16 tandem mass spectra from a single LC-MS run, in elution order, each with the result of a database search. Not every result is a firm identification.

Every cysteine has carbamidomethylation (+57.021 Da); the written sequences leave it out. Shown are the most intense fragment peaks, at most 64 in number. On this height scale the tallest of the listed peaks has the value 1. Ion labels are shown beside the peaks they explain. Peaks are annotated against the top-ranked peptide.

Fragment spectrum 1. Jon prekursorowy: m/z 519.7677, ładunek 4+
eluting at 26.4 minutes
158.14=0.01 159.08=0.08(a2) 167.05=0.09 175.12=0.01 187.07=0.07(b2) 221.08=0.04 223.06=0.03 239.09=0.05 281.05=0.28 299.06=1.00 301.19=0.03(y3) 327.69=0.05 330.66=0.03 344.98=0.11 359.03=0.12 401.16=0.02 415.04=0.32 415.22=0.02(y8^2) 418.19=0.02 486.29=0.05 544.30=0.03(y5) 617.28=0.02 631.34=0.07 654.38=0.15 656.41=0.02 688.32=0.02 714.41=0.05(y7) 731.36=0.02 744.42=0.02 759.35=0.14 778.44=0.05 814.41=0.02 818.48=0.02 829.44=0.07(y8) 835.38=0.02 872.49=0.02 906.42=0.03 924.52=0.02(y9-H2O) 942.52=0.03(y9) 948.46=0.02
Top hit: DAAAQHQQNGLLDGLDKPGK
Match confidence: 0.90
Theoretical neutral mass: 2075.0396 Da
Mass error: +1.0 ppm
Bonds covered: 6 of 19
Looks chimeric with: CRVNSAAFPAPIEK [z=3] - 486.29 [y4] | 617.28 [b5] | 654.38 [y6] | 688.32 [b6] | 759.35 [b7] | 872.49 [y8] | 906.42 [b8]

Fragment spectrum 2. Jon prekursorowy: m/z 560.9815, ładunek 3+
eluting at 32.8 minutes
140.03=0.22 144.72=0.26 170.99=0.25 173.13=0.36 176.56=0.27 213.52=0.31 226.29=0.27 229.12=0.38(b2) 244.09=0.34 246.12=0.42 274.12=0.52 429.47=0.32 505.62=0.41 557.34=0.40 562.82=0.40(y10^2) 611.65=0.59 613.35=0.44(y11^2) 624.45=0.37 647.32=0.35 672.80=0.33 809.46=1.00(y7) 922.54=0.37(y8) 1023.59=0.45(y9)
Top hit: IDQVTTTLGINHLQK
Match confidence: 0.90
Theoretical neutral mass: 1679.9206 Da
Mass error: +1.2 ppm
Bonds covered: 6 of 14

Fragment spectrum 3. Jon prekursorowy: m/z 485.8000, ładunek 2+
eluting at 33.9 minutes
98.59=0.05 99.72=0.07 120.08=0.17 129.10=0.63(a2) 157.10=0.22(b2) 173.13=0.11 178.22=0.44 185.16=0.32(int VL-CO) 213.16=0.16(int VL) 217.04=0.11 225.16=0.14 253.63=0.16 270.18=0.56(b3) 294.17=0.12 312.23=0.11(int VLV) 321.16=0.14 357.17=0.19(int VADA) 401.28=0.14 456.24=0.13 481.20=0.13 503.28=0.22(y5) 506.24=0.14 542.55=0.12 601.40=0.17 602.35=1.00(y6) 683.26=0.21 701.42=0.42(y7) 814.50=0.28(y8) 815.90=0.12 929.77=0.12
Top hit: GVLVVADAVK
Match confidence: 0.90
Theoretical neutral mass: 969.5859 Da
Mass error: -0.4 ppm
Bonds covered: 4 of 9

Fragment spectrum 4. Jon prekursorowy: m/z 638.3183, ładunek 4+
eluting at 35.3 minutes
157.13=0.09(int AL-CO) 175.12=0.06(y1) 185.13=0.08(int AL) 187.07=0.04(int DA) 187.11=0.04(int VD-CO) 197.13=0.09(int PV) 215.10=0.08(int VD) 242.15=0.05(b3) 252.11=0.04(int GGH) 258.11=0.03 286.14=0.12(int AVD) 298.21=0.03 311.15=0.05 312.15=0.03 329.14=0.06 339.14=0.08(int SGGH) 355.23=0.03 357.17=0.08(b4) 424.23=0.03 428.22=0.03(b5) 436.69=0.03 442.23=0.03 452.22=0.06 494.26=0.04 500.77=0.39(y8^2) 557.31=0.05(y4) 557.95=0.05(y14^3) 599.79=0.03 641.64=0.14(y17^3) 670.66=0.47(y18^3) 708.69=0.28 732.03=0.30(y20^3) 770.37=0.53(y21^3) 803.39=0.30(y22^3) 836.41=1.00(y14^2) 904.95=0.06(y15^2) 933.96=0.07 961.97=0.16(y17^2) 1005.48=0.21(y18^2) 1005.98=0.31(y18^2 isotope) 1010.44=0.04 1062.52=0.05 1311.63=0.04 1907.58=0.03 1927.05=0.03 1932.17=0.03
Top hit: AAVDALSGGHPVTCVDTGREPVWR
Match confidence: 0.90
Theoretical neutral mass: 2549.2445 Da
Mass error: -0.2 ppm
Bonds covered: 11 of 23

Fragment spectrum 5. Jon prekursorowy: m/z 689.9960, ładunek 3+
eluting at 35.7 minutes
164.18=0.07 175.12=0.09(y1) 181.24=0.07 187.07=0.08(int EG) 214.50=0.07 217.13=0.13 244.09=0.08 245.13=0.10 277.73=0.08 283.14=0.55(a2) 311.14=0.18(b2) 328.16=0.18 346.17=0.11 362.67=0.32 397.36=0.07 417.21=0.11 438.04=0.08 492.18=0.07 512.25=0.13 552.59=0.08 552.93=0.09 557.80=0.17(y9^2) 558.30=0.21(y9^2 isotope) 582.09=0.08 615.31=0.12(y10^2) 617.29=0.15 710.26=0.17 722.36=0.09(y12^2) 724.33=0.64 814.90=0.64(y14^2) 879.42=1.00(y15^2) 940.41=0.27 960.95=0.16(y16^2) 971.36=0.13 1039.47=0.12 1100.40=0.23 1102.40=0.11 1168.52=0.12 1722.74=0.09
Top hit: FYEGQVDDARHTMMLVR
Match confidence: 0.99
Theoretical neutral mass: 2066.9666 Da
Mass error: -0.2 ppm
Bonds covered: 7 of 16
Looks chimeric with: AHPDCEFGGEPFTAAEVTDPDEHAR [z=4] - 512.25 [y4] | 710.26 [b6] | 724.33 [y6] | 940.41 [y8] | 971.36 [b9] | 1039.47 [y9] | 1100.40 [b10] | 1168.52 [y10]

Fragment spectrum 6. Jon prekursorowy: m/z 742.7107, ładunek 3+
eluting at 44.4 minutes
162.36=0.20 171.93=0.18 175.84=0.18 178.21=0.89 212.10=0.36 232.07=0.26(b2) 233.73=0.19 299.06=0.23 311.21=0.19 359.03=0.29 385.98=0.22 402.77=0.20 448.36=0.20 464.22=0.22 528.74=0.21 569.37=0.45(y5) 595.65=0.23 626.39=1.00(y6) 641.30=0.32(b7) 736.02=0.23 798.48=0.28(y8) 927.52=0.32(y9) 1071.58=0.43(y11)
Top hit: ACAPAGITVQDAGSETAGPIALR
Match confidence: 0.90
Theoretical neutral mass: 2225.1110 Da
Mass error: -0.3 ppm
Bonds covered: 7 of 22

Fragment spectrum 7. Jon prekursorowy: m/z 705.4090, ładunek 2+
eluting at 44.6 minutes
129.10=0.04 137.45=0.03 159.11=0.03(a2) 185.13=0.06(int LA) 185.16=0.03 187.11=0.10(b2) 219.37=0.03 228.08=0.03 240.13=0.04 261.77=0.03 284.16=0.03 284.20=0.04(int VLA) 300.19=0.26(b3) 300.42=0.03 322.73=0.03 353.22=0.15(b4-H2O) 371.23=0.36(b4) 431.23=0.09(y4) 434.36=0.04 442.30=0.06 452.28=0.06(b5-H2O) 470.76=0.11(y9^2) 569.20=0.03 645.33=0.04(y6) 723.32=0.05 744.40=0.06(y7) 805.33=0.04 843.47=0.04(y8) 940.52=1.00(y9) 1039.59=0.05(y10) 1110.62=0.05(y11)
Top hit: SVLAVPVVVDGQAR
Match confidence: 0.99
Theoretical neutral mass: 1408.8038 Da
Mass error: -0.3 ppm
Bonds covered: 8 of 13

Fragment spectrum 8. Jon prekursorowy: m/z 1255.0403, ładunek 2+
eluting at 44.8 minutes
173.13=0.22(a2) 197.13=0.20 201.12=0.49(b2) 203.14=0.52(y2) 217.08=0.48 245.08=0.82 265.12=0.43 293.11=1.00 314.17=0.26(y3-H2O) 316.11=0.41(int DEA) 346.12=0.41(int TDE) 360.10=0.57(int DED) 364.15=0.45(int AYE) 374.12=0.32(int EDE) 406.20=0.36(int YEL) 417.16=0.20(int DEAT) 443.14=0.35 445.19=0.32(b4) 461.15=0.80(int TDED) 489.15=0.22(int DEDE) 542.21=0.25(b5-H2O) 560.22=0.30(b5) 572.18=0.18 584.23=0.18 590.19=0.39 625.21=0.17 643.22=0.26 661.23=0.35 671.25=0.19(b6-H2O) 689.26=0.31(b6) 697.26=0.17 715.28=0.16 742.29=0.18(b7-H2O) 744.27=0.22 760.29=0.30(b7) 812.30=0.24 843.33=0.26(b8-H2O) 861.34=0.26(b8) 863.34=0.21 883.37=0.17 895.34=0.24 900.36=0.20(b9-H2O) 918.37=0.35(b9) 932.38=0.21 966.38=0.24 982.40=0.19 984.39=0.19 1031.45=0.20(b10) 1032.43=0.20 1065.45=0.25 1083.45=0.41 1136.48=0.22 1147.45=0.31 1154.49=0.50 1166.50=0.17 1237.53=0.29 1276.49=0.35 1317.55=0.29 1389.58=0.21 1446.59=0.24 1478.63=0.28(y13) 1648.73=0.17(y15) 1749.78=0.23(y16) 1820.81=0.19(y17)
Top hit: VTDEDEATGIDETEHAETAYELA
Match confidence: 0.90
Theoretical neutral mass: 2508.0664 Da
Mass error: -0.1 ppm
Bonds covered: 9 of 22

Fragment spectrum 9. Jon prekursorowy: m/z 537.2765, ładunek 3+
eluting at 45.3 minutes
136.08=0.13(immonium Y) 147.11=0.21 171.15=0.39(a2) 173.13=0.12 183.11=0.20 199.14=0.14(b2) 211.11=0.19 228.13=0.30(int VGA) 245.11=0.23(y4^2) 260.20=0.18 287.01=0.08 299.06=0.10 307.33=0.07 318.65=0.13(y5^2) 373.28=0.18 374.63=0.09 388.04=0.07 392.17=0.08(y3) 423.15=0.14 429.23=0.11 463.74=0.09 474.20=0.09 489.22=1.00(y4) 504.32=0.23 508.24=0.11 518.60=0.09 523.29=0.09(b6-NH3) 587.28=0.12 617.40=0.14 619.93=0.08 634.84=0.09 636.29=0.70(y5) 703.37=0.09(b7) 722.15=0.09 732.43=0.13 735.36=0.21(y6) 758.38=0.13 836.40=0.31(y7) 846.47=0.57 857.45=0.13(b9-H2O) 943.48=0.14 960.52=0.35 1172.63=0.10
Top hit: VVGAVNYATVFPGCR
Match confidence: 0.99
Theoretical neutral mass: 1608.8082 Da
Mass error: -0.4 ppm
Bonds covered: 7 of 14

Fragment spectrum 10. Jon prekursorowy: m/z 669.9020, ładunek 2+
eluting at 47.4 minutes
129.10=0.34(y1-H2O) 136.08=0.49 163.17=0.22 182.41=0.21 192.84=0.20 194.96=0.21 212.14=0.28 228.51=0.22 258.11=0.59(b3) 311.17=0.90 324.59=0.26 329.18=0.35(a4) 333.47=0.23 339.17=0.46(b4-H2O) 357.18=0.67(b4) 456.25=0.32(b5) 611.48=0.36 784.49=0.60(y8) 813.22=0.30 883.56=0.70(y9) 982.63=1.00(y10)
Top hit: EAGVVVIPSVGLAK
Match confidence: 0.90
Theoretical neutral mass: 1337.7919 Da
Mass error: -1.8 ppm
Bonds covered: 4 of 13

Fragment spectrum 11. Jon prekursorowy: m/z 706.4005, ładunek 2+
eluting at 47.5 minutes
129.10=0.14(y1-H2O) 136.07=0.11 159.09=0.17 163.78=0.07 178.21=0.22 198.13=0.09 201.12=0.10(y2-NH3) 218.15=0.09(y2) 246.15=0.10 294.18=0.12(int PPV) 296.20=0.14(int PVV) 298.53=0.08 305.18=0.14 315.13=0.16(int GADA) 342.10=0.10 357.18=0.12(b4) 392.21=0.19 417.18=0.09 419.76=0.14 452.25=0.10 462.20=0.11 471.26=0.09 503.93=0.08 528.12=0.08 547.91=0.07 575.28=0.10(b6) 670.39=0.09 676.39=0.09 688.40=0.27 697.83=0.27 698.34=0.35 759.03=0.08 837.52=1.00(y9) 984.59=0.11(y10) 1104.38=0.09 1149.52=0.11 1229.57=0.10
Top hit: IGADAFPPVVAVGAK
Match confidence: 0.90
Theoretical neutral mass: 1410.7871 Da
Mass error: -0.5 ppm
Bonds covered: 4 of 14

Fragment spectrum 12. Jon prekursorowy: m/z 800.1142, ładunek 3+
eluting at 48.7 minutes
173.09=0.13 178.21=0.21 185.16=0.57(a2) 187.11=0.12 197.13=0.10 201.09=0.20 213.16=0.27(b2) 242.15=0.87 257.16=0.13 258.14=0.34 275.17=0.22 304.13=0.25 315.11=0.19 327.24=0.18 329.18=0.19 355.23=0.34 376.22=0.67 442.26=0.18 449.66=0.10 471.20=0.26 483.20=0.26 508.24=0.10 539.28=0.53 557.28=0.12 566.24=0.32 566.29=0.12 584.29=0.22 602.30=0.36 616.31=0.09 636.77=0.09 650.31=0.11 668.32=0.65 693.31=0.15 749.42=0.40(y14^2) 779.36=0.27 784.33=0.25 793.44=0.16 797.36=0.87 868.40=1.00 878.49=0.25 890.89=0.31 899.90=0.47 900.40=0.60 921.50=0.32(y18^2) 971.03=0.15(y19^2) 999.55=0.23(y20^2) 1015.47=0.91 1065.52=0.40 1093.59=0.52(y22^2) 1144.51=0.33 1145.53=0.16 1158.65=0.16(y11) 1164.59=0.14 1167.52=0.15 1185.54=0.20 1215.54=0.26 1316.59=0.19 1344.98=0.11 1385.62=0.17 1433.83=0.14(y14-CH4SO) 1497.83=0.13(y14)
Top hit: IVSTGVSGLSPEIM(ox)GLGPIEAVKK
Match confidence: 0.90
Theoretical neutral mass: 2397.3189 Da
Mass error: +0.8 ppm
Bonds covered: 6 of 23
Looks chimeric with: GALLSCPCGPATAEFAEEYTQK [z=3] - 242.15 [b3] | 275.17 [y2] | 355.23 [b4] | 376.22 [y3] | 442.26 [b5] | 539.28 [y4] | 602.30 [b6] | 668.32 [y5] | 797.36 [y6] | 868.40 [y7] | 1015.47 [y8] | 1144.51 [y9] | 1185.54 [b12] | 1215.54 [y10] | 1316.59 [y11] | 1385.62 [b14]

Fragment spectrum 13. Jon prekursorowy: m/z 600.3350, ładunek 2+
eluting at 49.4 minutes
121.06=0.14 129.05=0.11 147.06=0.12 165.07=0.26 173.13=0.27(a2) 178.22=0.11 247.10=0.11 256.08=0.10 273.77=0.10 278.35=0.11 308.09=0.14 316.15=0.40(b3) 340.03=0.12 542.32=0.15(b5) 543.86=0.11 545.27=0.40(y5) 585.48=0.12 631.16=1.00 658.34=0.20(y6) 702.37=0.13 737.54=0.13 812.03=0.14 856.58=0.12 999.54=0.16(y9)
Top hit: SLDILLPDGTR
Match confidence: 0.90
Theoretical neutral mass: 1198.6558 Da
Mass error: -0.3 ppm
Bonds covered: 4 of 10

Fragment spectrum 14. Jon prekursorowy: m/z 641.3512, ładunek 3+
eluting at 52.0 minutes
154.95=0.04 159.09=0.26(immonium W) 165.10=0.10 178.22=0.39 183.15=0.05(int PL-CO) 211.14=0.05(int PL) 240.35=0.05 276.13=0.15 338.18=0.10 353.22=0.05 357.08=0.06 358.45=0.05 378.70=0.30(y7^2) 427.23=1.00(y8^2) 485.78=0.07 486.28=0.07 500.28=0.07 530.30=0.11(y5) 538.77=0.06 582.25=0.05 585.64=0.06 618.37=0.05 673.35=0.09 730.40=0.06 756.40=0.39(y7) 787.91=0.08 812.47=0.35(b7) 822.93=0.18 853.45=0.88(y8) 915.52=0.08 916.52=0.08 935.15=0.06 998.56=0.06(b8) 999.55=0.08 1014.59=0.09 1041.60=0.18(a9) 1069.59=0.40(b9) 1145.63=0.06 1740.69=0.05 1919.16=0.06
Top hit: NLRFPLAWAPPEANVAR
Match confidence: 0.90
Theoretical neutral mass: 1921.0323 Da
Mass error: -0.2 ppm
Bonds covered: 5 of 16

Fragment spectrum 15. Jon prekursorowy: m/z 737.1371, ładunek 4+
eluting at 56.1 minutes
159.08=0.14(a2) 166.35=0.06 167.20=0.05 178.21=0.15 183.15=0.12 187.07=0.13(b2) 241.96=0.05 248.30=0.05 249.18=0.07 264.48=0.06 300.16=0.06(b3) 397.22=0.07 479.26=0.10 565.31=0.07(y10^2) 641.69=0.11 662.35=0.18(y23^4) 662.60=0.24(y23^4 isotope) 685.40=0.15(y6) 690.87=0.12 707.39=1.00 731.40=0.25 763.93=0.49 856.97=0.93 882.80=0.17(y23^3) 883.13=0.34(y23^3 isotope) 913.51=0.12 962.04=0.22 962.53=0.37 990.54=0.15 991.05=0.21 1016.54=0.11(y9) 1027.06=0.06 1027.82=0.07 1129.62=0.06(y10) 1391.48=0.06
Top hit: DALPM(ox)LTSTQKWESVLLTETPEKVGR
Match confidence: 0.60
Competing matches: another sequence or form (confidence 0.40)

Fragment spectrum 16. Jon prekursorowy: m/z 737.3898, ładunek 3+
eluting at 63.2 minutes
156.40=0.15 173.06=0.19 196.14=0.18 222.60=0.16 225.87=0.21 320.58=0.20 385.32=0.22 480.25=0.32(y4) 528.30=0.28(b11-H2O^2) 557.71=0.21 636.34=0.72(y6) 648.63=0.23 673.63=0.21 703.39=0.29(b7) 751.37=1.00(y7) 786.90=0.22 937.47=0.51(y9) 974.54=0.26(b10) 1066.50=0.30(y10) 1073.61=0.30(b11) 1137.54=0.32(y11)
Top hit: RLGFTGALGTVAESVDGVFTGR
Match confidence: 0.90
Theoretical neutral mass: 2209.1491 Da
Mass error: -0.7 ppm
Bonds covered: 8 of 21

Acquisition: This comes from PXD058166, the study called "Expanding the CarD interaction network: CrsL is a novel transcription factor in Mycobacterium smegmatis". Organism: Mycolicibacterium smegmatis. Sample conditions: material: cells; genotype: wild type (untagged); time: stationary phase (24 h); medium: Middlebrook 7H9 with 0.2% glycerol and 0.05% Tween 80; extract: anti-FLAG immunoprecipitation eluate. The enzyme used for digestion was trypsin. Acquisition: HCD on Orbitrap Fusion Lumos.